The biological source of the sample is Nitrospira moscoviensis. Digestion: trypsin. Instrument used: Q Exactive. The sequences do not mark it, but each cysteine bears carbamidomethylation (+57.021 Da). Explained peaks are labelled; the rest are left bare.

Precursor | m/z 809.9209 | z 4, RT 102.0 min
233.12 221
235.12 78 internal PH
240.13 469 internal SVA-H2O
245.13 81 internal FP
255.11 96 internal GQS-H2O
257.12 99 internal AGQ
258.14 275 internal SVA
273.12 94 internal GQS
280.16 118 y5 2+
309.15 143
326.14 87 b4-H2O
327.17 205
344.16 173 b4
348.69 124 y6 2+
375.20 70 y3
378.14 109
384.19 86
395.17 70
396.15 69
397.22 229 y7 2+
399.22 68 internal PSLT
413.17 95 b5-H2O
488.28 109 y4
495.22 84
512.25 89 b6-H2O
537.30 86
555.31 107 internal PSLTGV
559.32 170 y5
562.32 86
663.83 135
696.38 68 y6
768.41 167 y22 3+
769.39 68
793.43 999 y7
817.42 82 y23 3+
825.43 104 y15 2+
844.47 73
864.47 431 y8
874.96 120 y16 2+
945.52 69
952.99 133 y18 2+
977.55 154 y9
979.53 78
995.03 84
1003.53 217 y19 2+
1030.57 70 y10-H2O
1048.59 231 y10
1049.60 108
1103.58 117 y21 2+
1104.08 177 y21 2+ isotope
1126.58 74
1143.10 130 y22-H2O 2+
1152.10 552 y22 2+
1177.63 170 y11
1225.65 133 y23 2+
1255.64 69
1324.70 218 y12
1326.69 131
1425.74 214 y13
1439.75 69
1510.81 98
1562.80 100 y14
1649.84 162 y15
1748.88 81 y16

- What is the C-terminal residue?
  Arginine, symbol R.

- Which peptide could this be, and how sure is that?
  SAGQSVASVFPSLTGVVSHTFEALAPHALAER (confidence 0.99)